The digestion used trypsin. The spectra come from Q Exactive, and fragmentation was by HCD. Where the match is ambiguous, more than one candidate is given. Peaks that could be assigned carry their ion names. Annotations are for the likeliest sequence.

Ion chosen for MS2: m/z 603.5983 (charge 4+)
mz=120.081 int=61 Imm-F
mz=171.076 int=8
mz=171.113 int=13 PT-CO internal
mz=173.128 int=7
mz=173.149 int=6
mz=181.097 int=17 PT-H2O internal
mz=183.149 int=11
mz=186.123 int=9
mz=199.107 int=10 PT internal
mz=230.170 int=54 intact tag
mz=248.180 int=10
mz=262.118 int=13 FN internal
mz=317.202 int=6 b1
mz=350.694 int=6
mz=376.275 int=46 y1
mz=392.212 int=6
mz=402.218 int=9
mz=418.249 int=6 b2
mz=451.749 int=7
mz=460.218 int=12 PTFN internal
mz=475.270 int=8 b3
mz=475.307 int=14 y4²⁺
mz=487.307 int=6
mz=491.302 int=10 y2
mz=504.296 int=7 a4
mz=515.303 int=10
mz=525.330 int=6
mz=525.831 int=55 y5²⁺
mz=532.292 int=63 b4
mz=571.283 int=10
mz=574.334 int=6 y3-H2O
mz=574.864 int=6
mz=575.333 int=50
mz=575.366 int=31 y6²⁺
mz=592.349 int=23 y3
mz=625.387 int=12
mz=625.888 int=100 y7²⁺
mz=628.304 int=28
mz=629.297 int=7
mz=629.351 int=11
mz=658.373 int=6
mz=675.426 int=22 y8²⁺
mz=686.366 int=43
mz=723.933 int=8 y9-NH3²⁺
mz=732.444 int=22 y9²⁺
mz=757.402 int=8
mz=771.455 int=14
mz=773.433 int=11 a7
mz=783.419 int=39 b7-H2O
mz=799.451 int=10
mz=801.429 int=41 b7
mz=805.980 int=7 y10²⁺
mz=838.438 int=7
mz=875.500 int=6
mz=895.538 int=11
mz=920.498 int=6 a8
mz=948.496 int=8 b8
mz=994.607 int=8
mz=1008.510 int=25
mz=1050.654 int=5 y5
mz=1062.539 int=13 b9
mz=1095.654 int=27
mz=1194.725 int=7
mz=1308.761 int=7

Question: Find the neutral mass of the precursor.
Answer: Taking the proton mass 1.00728 off the m/z and then multiplying by 4 gives 2410.364 Da.

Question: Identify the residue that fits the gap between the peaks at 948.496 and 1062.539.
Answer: The spacing of 114.043 matches asparagine (N), whose residue mass is 114.043.

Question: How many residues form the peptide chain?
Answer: 17 amino acid residues.

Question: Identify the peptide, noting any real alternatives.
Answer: (+229.16)-STGGAPTFNVTVTK(+229.16)TDK(+229.16) (0.98)

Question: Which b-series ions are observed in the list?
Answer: b1, b2, b3, b4, b7, b8 and b9.

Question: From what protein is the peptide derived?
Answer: Profilin-1 (PFN1, P07737), residues 92 to 108.

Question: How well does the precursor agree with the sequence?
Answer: The computed m/z is 603.5992; the error is therefore -1.5 ppm.